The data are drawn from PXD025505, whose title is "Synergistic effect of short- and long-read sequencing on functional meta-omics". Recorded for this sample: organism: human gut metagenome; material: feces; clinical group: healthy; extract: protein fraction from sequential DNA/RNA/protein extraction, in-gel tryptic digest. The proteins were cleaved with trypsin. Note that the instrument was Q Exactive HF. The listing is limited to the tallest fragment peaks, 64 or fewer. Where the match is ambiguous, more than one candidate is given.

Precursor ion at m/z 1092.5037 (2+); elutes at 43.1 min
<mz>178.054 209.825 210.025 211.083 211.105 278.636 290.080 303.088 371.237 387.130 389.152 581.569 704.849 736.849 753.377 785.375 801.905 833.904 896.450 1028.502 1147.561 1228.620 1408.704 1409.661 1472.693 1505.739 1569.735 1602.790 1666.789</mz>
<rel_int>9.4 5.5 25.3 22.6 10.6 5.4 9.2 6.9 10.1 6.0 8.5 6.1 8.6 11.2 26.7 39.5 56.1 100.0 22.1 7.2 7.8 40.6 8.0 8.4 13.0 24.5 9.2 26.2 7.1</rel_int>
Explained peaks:
371.24,y3 +PVR
1228.62,y11
1472.69,y13 +PM(ox)
736.85,y13(2+)
1569.74,y14 +P
785.38,y14(2+)
1666.79,y15 +P
833.90,y15(2+)
389.15,b3 +VEC(cam)
704.85,y13-CH4SO(2+)
1505.74,y14-CH4SO
753.38,y14-CH4SO(2+)
1602.79,y15-CH4SO
801.91,y15-CH4SO(2+)
211.11,b2-H2O
290.08,int(EC(cam))
387.13,int(C(cam)EP)
Candidate sequences: {"VEC(cam)EPPPM(ox)PTC(cam)SNGLQPVR": "probable, 90%"}
Modifications: carbamidomethylation on C3, oxidation on M8 and carbamidomethylation on C11
Elemental formula: C90H146N26O31S3
Monoisotopic mass: 2182.9809 Da
Intensity explained: 75%
Cleavages seen: 6 of 18
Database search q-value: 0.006
Residues the ladder does not order: V1-C3, P7-M8, P9-Q16, P17-R19